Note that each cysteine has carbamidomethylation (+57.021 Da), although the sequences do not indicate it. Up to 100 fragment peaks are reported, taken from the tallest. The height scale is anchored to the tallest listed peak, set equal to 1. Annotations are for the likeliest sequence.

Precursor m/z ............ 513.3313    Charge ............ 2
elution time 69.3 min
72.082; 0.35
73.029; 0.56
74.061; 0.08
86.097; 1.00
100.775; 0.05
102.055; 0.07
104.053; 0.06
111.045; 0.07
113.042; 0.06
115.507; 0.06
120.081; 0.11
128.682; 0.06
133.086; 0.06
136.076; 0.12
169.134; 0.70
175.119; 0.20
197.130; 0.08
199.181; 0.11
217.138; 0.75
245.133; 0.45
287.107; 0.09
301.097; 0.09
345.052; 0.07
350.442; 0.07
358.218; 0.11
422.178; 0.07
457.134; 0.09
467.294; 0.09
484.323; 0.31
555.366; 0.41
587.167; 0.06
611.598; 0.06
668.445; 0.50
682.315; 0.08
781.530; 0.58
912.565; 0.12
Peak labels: 86.097: immonium L/I; 217.138: a2; 169.134: PV-CO internal; 781.530: y7; 668.445: y6; 245.133: b2; 555.366: y5; 72.082: immonium V; 484.323: y4; 175.119: y1; 912.565: y8; 358.218: b3; 467.294: y4-NH3; 197.130: PV internal; 104.053: immonium M
Likeliest peptide: LMLLAPVIR (confidence 99%)
Mods: none
Elemental formula: C48H88N12O10S
Error: +1.3 ppm
Cleavages seen: 6 of 8
Measured neutral mass: 1024.648 Da
Order taken from the database: P6-I8

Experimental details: Peptides were generated by digestion with trypsin. Tandem mass spectra were obtained on Q Exactive by means of HCD fragmentation.